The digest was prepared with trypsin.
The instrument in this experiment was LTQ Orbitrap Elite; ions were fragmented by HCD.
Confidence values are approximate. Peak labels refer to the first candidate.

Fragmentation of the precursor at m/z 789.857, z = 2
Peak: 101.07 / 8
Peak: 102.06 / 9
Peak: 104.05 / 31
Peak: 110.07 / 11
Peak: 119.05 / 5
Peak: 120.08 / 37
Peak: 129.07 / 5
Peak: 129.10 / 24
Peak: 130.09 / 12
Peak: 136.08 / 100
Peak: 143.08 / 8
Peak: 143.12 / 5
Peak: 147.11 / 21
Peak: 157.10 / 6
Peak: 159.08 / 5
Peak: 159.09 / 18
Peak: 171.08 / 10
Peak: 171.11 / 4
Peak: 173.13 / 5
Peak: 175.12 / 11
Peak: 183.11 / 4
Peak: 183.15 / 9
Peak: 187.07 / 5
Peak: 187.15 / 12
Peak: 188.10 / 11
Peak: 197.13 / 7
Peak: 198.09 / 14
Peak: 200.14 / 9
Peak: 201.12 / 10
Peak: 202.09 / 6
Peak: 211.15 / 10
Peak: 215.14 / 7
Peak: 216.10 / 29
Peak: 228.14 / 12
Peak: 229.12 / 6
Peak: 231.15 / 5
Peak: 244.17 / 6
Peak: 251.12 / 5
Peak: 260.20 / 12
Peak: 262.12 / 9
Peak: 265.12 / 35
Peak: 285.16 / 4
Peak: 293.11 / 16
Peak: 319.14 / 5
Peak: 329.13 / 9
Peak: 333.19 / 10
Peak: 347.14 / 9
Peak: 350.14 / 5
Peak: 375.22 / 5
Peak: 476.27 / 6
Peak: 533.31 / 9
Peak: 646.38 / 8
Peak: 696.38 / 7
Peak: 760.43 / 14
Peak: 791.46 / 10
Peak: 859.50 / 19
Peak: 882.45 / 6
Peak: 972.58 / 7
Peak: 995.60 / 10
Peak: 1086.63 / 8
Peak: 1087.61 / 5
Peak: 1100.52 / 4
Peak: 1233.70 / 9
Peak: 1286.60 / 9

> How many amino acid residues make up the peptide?
It has 12 residues.

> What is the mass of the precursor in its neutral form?
It is 1577.699 Da, since (m/z − 1.00728) × 2 gives that value.

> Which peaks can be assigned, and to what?
m/z 102.06: imm. E
m/z 104.05: imm. M
m/z 129.10: y1-H2O
m/z 130.09: y1-NH3
m/z 136.08: imm. Y
m/z 147.11: y1
m/z 159.09: imm. W
m/z 265.12: a2
m/z 293.11: b2
m/z 333.19: y2
m/z 350.14: b3
m/z 533.31: y4
m/z 696.38: y5
m/z 882.45: y6
m/z 1100.52: y8
m/z 1286.60: y10

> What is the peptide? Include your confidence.
YEGESMWYSLWK - 0.99
Another precursor seems to contribute: NTMFNIVNGLTDIK/2 at m/z 790.42, with b2 216.10, y2 260.20, b3 347.14, y3 375.22, y4 476.27, y6 646.38, y7 760.43, y8 859.50, y9 972.58, y10 1086.63